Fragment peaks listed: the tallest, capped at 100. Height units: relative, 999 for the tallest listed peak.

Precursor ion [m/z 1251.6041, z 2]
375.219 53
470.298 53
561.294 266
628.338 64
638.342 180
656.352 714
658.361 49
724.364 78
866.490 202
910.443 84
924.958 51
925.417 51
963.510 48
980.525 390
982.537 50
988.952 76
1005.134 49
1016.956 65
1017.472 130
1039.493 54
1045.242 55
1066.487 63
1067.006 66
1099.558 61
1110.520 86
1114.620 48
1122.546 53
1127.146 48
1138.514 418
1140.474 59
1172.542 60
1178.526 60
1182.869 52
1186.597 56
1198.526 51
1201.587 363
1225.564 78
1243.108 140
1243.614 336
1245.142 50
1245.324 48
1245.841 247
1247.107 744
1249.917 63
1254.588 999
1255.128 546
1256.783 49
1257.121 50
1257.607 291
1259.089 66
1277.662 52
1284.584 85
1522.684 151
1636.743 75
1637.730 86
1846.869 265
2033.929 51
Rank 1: ILGSVGEPINPEAWEWYWK(succ)K - very likely, 85%
Modified residues: succinylation on K19; Elemental formula: C120H168N26O33; Error: -13.2 ppm; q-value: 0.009; Neutral mass: 2501.194 Da; Residues whose order the peaks leave open: G3-S4, G6-E7, P8-I9, P11-A13, K19-K20
Interpreted peaks:
y2 375.219
b5 470.298
y3 561.294
b7-H2O 638.342
b7 656.352
y4 724.364
b9 866.490
y5 910.443
b10-NH3 963.510
b10 980.525
y15^2+ 1016.956
y6 1039.493
y16^2+ 1066.487
y18^2+ 1138.514
y7 1225.564
precursor-NH3^2+ 1243.108
precursor-NH3^2+ M+1 1243.614
b13 1277.662
y10 1522.684
y11 1636.743
y13 1846.869

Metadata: The protease used was trypsin.